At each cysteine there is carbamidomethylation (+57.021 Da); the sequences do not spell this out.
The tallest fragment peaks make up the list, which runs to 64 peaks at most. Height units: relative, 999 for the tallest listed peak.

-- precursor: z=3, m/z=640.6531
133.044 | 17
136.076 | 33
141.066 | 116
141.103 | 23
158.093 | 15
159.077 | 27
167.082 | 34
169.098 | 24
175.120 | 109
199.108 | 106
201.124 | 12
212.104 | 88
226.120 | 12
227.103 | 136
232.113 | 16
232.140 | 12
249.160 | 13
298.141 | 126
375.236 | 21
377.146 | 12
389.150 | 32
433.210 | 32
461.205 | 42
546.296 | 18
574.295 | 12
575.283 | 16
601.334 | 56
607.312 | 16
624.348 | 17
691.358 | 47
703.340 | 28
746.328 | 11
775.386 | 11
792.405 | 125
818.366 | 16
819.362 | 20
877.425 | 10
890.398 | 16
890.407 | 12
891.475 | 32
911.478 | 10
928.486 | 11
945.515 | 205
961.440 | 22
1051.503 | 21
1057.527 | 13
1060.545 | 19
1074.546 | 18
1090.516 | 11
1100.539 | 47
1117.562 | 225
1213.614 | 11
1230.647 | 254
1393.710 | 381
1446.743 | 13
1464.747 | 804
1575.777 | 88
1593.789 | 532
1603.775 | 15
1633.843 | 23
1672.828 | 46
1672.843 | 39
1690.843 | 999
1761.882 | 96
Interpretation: GTAPEAYIGDSTRPETVR
Assignment confidence: 0.99
PTMs: none
Chemical formula: C81H130N24O30
Intensity explained: 86%
Cleavages seen: 12 of 17
Organism: Streptomyces rimosus
Stretches of unproven order: G1-T2, S11-R13, P14-E15, T16-V17
Peak identities:
133.044 | 17 <none>
136.076 | 33 <imm(Y)>
141.066 | 116 <b2-H2O>
141.103 | 23 <internal AP-CO>
158.093 | 15 <y1-NH3>
159.077 | 27 <b2>
167.082 | 34 <none>
169.098 | 24 <internal AP>
175.120 | 109 <y1>
199.108 | 106 <internal PE-CO>
201.124 | 12 <internal TV>
212.104 | 88 <b3-H2O>
226.120 | 12 <none>
227.103 | 136 <internal PE>
232.113 | 16 <none>
232.140 | 12 <none>
249.160 | 13 <none>
298.141 | 126 <internal APE>
375.236 | 21 <y3>
377.146 | 12 <none>
389.150 | 32 <none>
433.210 | 32 <none>
461.205 | 42 <internal PEAY>
546.296 | 18 <none>
574.295 | 12 <none>
575.283 | 16 <none>
601.334 | 56 <y5>
607.312 | 16 <y11-NH3++>
624.348 | 17 <none>
691.358 | 47 <none>
703.340 | 28 <none>
746.328 | 11 <none>
775.386 | 11 <none>
792.405 | 125 <none>
818.366 | 16 <none>
819.362 | 20 <none>
877.425 | 10 <none>
890.398 | 16 <none>
890.407 | 12 <none>
891.475 | 32 <none>
911.478 | 10 <none>
928.486 | 11 <y8-NH3>
945.515 | 205 <y8>
961.440 | 22 <none>
1051.503 | 21 <none>
1057.527 | 13 <none>
1060.545 | 19 <y9>
1074.546 | 18 <none>
1090.516 | 11 <none>
1100.539 | 47 <y10-NH3>
1117.562 | 225 <y10>
1213.614 | 11 <y11-NH3>
1230.647 | 254 <y11>
1393.710 | 381 <y12>
1446.743 | 13 <y13-H2O>
1464.747 | 804 <y13>
1575.777 | 88 <y14-H2O>
1593.789 | 532 <y14>
1603.775 | 15 <none>
1633.843 | 23 <none>
1672.828 | 46 <y15-H2O>
1672.843 | 39 <none>
1690.843 | 999 <y15>
1761.882 | 96 <y16>

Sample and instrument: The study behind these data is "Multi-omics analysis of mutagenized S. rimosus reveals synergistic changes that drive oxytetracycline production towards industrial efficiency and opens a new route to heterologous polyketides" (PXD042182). Sample species: Streptomyces rimosus subsp. rimosus. Sample details: material: cells. Proteins were digested with trypsin. Spectrometer: Q Exactive HF. Charge deconvolution was applied to those fragments whose charge was readable.